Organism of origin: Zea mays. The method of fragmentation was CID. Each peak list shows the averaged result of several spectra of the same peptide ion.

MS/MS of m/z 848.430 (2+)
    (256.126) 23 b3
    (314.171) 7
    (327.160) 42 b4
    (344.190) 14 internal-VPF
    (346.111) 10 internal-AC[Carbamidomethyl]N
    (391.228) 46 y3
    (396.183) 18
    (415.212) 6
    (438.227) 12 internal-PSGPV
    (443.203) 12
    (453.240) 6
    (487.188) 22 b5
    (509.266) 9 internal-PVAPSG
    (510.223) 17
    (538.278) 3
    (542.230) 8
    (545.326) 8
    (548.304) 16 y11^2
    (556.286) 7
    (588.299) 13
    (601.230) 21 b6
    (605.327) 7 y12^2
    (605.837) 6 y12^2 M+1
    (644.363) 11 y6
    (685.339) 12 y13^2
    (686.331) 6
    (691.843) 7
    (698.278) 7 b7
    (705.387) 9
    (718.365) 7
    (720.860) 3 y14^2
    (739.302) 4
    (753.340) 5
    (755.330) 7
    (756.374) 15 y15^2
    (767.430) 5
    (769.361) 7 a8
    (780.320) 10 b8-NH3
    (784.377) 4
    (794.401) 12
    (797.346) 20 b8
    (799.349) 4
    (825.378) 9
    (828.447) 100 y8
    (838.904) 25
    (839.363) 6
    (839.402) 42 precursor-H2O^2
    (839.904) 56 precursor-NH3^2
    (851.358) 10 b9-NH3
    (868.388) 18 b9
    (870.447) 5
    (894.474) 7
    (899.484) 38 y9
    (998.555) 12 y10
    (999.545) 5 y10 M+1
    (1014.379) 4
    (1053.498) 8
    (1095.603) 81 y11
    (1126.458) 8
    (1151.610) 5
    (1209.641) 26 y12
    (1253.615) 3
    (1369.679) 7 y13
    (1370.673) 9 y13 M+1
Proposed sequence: [Acetyl]-AAAAC[Carbamidomethyl]NPVAPSGPVPFK
How sure: 99%
Next best: none
Monoisotopic mass: 1694.8450 Da
Backbone bonds with an ion: 10 of 16
Order not fixed by the main ion series: A1-A2, P10-S11, G12-V14, P15-K17